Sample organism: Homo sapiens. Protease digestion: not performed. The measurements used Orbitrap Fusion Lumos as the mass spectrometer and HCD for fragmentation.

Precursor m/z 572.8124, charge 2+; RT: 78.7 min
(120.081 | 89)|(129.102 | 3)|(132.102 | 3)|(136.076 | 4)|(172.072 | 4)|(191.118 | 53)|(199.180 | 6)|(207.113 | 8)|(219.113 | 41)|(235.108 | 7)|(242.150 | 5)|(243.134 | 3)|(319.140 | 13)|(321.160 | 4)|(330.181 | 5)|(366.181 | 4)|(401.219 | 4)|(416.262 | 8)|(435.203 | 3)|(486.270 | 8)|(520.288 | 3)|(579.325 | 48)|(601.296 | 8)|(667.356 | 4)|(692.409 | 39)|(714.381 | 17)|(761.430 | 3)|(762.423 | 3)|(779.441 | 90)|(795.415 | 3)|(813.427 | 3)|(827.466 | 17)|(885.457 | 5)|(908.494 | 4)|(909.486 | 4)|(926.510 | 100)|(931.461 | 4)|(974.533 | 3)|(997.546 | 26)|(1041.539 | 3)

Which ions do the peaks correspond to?
132.102 y1 | 416.262 y3 | 579.325 y4 | 692.409 y5 | 779.441 y6 | 926.510 y7 | 997.546 y8 | 219.113 b2 | 366.181 b3 | 885.457 b7 | 242.150 y2-H2O | 243.134 y2-NH3 | 761.430 y6-H2O | 908.494 y7-H2O | 909.486 y7-NH3 | 435.203 b4-H2O | 191.118 a2 | 207.113 internal-FS-CO | 235.108 internal-FS | 520.288 internal-SLYR | 120.081 immonium F | 136.076 immonium Y

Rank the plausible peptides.
FAFSLYRQL - high

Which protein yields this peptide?
Alpha-1-antitrypsin (SERPINA1, P01009), residues 57 to 65.

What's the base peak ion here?
The peak at m/z 926.510 is y7: the last 7 residues (FSLYRQL), charge 1+.